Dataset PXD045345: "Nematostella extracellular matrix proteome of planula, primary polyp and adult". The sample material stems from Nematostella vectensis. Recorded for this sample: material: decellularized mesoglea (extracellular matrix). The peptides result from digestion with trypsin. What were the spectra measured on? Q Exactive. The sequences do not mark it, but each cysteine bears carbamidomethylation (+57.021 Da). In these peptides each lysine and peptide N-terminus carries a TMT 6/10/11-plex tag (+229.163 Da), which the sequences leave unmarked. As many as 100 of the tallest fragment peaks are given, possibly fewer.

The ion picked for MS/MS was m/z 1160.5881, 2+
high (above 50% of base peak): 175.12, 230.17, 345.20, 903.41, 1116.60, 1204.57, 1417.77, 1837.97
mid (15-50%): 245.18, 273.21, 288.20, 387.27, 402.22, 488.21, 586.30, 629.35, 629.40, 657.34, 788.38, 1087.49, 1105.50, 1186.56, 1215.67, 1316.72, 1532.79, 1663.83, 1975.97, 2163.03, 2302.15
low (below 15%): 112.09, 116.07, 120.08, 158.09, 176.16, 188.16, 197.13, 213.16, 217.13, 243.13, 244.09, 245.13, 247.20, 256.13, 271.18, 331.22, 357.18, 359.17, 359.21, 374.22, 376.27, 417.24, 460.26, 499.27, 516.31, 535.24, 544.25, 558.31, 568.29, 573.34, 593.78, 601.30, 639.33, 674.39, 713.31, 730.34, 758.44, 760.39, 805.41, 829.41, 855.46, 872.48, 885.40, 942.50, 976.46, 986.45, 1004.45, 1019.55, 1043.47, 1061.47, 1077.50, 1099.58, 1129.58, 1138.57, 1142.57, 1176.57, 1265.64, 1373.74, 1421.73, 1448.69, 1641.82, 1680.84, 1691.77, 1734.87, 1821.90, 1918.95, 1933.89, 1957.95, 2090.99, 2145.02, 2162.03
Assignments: y1 (175.12) | y2 (288.20) | y3 (387.27) | y4 (516.31) | y5 (629.40) | y6 (758.44) | y7 (872.48) | y8 (1019.55) | y9 (1116.60) | y10 (1215.67) | y11 (1316.72) | y12 (1417.77) | y13 (1532.79) | y14 (1663.83) | y15 (1734.87) | y16 (1821.90) | y17 (1918.95) | y18 (1975.97) | b1 (345.20) | b2 (402.22) | b3 (499.27) | b4 (586.30) | b5 (657.34) | b6 (788.38) | b7 (903.41) | b8 (1004.45) | b9 (1105.50) | b10 (1204.57) | b12 (1448.69) | b14 (1691.77) | b16 (1933.89) | y1-NH3 (158.09) | y2-NH3 (271.18) | y7-NH3 (855.46) | y9-NH3 (1099.58) | y18-H2O (1957.95) | b4-H2O (568.29) | b5-H2O (639.33) | b7-H2O (885.40) | b8-H2O (986.45) | b9-H2O (1087.49) | b10-H2O (1186.56) | a2 (374.22) | a4 (558.31) | a5 (629.35) | a6 (760.39) | a8 (976.46) | a9 (1077.50) | a10 (1176.57) | internal-VP (197.13) | internal-VL (213.16) | internal-PF-CO (217.13) | internal-EL (243.13) | internal-NE (244.09) | internal-PF (245.13) | internal-PSA (256.13) | internal-NEL (357.18) | internal-PFN (359.17) | internal-PFNE (488.21) | internal-PFNEL (601.30) | internal-PFNELE (730.34) | immonium R-NH3 (112.09) | immonium F (120.08) | cleaved tag (230.17)
Suggested sequence: DGPSAMDTTVPFNELEVLR
Conf.: confident
Formula: C98[13C]4H163N24[15N]O34S
Share of listed intensity explained: 76%
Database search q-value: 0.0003
Protein's organism: Nematostella vectensis
Measured neutral mass: 2319.162 Da